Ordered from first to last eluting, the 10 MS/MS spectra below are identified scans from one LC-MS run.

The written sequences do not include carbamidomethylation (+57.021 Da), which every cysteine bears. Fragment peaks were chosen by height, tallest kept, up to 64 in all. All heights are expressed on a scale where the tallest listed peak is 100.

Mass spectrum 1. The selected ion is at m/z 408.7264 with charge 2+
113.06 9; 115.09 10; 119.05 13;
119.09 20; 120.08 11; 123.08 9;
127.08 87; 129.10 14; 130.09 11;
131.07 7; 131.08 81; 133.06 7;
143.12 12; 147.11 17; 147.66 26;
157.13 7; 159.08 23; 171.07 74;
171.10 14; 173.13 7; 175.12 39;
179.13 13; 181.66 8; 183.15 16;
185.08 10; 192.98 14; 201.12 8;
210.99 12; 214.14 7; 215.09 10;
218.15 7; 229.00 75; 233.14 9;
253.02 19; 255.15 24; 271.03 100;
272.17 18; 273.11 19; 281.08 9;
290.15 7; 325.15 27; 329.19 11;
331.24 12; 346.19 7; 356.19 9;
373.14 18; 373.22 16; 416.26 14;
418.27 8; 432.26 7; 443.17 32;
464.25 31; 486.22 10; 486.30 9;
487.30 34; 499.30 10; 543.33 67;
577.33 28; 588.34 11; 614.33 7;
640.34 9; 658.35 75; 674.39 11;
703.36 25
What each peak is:
  703.36 y6
  147.11 y1
  129.10 y1-H2O
  331.24 y3
  130.09 y1-NH3
  588.34 y5
  486.22 b4
  201.12 a2
  218.15 y2
Interpretation: IDEQLAK, very likely
Likely interfering peptide: SADGLTPR [z=2] - b2 159.08, y1 175.12, y2 272.17, y3 373.22, y4 486.30, y5 543.33, y6 658.35

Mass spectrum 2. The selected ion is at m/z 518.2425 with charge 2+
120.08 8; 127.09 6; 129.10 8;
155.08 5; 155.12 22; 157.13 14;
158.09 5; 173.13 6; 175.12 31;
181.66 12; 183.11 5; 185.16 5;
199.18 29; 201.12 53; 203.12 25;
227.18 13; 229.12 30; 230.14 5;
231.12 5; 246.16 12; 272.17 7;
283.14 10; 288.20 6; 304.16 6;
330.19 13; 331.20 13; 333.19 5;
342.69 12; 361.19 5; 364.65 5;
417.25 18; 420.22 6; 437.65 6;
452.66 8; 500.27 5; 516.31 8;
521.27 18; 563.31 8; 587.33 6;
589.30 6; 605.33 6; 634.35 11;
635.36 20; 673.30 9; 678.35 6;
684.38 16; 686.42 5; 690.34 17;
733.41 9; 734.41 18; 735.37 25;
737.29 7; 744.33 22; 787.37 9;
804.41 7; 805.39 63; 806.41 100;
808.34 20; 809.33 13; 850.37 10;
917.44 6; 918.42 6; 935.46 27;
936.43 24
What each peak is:
  175.12 y1
  203.12 a2
  417.25 y3
  690.34 y6
  787.37 y7-H2O
  589.30 y5
  304.16 y2
  231.12 b2
  158.09 y1-NH3
Interpretation: VMDTGDLER, very likely

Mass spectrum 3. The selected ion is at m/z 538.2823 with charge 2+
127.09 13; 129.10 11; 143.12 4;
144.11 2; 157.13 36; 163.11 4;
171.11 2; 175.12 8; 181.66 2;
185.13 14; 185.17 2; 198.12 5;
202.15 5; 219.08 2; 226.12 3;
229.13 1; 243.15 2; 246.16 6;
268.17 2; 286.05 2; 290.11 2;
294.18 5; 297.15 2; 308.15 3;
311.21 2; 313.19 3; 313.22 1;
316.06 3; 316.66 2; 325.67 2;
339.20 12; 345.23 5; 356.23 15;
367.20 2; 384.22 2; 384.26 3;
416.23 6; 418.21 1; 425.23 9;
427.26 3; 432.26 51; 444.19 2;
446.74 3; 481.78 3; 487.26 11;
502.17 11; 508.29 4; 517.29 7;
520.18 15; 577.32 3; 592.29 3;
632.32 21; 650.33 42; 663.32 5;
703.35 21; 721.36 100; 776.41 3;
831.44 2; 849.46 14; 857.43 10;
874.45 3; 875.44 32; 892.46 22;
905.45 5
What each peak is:
  432.26 y4
  175.12 y1
  905.45 y8
  663.32 y6
  143.12 a2
  776.41 y7
  592.29 y5
  171.11 b2
Interpretation: AVELACTVGR, very likely

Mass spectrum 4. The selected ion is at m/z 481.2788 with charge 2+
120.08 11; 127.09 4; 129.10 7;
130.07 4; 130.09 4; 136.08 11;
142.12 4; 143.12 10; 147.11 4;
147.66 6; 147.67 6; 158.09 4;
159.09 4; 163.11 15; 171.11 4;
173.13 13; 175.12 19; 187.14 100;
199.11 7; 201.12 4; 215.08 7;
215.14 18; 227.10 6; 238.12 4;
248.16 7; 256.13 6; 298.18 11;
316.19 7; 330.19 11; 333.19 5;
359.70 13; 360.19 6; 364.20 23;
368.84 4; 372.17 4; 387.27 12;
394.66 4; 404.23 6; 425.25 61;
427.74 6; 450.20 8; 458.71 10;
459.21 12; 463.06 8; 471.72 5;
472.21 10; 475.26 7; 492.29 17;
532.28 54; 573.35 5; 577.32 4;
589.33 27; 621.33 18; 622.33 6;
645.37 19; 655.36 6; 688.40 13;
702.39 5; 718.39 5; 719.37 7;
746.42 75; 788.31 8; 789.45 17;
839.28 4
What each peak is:
  187.14 a2
  746.42 y8
  532.28 y6
  175.12 y1
  645.37 y7
  215.14 b2
  298.18 b3-H2O
  475.26 y5
  316.19 b3
  404.23 y4
  333.19 y3
  158.09 y1-NH3
Interpretation: TITIGAAGTR isolated at M+1, very likely; or ITAVM(ox)AALR, long shot
Different peptides fit this precursor.

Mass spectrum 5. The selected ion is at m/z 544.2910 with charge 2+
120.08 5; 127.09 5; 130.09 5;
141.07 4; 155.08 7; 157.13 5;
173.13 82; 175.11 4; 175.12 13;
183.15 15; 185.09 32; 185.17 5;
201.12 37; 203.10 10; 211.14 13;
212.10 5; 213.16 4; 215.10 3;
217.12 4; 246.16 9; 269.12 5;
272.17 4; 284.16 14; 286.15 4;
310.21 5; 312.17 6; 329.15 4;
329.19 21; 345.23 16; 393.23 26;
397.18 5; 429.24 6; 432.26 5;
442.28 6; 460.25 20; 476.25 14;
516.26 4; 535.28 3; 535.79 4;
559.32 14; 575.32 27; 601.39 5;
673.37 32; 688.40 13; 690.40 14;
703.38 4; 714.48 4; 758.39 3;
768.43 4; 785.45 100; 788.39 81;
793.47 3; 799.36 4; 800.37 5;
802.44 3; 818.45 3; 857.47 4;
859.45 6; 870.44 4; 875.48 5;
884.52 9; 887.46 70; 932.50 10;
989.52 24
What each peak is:
  173.13 a2
  788.39 y7
  887.46 y8
  201.12 b2
  673.37 y6
  460.25 y4
  345.23 y3
  559.32 y5
  175.12 y1
  185.17 int(LV-CO)
  329.15 int(VDN)
  213.16 int(LV)
  535.79 prec-H2O(2+) isotope
  870.44 y8-NH3
  535.28 prec-H2O(2+)
  215.10 int(VD)
Interpretation: SLVDNVDAVR, near certain
Likely interfering peptide: TTVPLVTEAR [z=2] - b2 203.10, y2 246.16, y4 476.25, y5 575.32, y6 688.40, y7 785.45, y8 884.52

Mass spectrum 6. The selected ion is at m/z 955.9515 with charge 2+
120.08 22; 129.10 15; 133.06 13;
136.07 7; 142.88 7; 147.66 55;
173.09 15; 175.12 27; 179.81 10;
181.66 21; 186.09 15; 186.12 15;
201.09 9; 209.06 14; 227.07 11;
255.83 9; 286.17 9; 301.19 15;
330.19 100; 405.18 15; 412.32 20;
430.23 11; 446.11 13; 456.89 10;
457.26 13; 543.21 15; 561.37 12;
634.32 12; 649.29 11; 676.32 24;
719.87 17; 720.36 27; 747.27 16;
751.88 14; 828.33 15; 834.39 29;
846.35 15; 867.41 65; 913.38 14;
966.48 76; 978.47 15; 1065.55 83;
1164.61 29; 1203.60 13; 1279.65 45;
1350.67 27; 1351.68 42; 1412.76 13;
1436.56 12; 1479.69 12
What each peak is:
  1065.55 y9
  966.48 y8
  867.41 y7
  1279.65 y11
  1164.61 y10
  720.36 y6
  175.12 y1
  1350.67 y12
  120.08 immonium F
  747.27 b8
  828.33 b9-H2O
  543.21 b6-H2O
  846.35 b9
  173.09 b2
  201.09 int(EA)
Interpretation: ATDGSEADVVVFNTCAVR, near certain

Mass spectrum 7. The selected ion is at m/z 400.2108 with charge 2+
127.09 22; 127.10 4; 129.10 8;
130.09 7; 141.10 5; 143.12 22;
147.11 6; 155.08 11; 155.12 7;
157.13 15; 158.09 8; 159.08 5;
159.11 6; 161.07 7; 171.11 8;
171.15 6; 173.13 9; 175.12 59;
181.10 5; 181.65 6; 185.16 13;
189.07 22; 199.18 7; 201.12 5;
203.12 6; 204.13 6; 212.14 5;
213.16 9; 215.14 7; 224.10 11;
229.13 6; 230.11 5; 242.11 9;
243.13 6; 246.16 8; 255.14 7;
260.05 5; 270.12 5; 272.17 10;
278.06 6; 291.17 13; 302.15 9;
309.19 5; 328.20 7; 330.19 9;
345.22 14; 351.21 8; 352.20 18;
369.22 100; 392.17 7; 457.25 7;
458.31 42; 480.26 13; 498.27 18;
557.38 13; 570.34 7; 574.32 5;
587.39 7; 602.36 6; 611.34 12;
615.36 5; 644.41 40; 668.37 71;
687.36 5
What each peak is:
  369.22 y3
  668.37 y6
  175.12 y1
  143.12 int(GL-CO)
  189.07 b2
  352.20 y3-NH3
  498.27 y4
  480.26 y4-H2O
  272.17 y2
  302.15 b3
  158.09 y1-NH3
  171.11 int(GL)
  351.21 y3-H2O
  161.07 a2
  255.14 y2-NH3
  215.14 int(LE-CO)
  243.13 int(LE)
Interpretation: MGLEPPR, near certain
Likely interfering peptide: GPSVLVAR [z=2] - b2 155.08, b3 242.11, y2 246.16, y3 345.22, y4 458.31, y5 557.38, y6 644.41

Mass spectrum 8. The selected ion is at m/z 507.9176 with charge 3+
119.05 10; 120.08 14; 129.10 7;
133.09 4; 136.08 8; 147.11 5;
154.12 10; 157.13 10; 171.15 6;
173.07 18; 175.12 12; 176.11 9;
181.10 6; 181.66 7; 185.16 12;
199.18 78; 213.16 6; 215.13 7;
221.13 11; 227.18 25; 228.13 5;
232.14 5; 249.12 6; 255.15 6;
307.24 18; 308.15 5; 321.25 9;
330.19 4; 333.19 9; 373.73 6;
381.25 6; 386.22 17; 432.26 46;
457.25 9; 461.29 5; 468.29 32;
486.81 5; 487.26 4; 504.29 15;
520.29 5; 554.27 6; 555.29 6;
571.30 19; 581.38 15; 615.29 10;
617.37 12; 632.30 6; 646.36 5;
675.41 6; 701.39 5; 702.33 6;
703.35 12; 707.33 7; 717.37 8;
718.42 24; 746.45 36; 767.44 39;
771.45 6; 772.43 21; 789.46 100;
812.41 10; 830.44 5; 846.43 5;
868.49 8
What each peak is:
  571.30 y6
  386.22 y4
  185.16 a2
  175.12 y1
  457.25 y5
  136.08 immonium Y
  707.33 b6
  554.27 y6-NH3
  255.15 y2-NH3
  213.16 b2
  702.33 y7
Interpretation: IVESYDLMNAGGPR, very likely

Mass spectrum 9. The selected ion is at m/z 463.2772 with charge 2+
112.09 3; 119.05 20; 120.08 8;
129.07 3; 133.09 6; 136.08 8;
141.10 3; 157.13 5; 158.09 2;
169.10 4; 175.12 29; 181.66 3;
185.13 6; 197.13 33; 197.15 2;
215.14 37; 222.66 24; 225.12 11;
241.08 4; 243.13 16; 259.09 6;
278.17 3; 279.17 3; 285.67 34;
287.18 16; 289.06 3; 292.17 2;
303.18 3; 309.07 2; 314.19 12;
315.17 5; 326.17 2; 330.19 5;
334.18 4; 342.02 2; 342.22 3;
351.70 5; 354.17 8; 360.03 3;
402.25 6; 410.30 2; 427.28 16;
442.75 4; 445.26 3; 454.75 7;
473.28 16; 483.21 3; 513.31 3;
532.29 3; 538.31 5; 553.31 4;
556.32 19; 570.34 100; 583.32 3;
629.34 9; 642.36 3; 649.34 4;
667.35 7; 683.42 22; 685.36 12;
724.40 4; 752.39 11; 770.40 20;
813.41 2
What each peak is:
  570.34 y5
  215.14 a2
  285.67 y5(2+)
  175.12 y1
  683.42 y6
  473.28 y4
  243.13 b2
  225.12 b2-H2O
  402.25 y3
  553.31 y5-NH3
  169.10 int(PA)
  141.10 int(PA-CO)
  342.22 y6(2+)
  112.09 immonium R-NH3
  303.18 y2
  158.09 y1-NH3
Interpretation: EILPAVQR, near certain

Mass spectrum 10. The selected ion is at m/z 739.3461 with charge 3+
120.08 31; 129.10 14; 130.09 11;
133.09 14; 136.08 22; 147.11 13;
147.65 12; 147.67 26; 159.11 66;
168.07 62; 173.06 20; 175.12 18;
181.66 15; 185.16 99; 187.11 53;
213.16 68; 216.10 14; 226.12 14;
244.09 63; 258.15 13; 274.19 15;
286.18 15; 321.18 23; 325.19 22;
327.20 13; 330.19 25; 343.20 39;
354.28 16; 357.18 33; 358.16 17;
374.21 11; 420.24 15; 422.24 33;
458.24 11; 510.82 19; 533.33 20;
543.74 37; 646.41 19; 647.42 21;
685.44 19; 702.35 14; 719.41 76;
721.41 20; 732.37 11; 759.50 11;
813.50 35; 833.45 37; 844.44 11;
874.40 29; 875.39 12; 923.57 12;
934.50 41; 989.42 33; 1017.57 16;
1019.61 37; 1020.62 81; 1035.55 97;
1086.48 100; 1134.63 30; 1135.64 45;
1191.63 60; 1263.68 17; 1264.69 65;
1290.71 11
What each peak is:
  1086.48 y9
  244.09 b3
  543.74 y9(2+)
  989.42 y8
  357.18 b4
  874.40 y7
  136.08 immonium Y
  173.06 b2
  129.10 y1-H2O
  216.10 a3
  702.35 y5
  147.11 y1
  130.09 y1-NH3
Interpretation: DGALVNLMNTTPDGDYQTYK, very likely
Likely interfering peptide: SVVGVTTNPSIFQK [z=2] - b2 187.11, b3 286.18, b4 343.20, y3 422.24, y6 719.41, y7 833.45, y8 934.50, y9 1035.55, y11 1191.63, y12 1290.71

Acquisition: Sample organism: Mycobacterium tuberculosis H37Rv. Peptides were generated by digestion with trypsin. MS/MS acquired on Orbitrap Eclipse.